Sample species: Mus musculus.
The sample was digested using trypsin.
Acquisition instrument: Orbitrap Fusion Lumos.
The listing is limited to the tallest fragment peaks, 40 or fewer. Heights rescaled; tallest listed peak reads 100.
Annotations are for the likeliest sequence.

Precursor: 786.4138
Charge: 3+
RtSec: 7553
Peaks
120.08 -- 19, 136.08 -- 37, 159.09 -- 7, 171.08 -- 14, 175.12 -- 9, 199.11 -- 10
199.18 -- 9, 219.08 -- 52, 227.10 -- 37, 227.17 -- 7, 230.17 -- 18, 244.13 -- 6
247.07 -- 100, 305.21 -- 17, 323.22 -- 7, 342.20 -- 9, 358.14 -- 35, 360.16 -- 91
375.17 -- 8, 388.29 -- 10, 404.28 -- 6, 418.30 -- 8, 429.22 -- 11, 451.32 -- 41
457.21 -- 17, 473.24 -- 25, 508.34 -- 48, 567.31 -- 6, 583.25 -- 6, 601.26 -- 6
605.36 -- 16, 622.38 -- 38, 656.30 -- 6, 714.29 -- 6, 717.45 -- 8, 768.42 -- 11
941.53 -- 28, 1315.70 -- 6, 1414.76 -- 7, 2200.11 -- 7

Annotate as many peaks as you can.
Y immonium: 136.08
int. PE-CO: 199.11
int. II-CO: 199.18
a2: 219.08
int. PE: 227.10
int. II: 227.17
int. VGS: 244.13
b2: 247.07
cleaved tag: 305.21
int. PEM: 358.14
b3: 360.16
int. MVGS: 375.17
y1: 451.32
int. PEMV: 457.21
b4: 473.24
y2: 508.34
int. PEMVGS: 601.26
y3-NH3: 605.36
y3: 622.38
y4-NH3: 768.42
y6: 941.53
y10: 1315.70
y11: 1414.76

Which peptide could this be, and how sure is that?
DMIILPEMVGSMVGVYNGK(tmtpro)
Match confidence: 0.99

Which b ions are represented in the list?
b2, b3 and b4.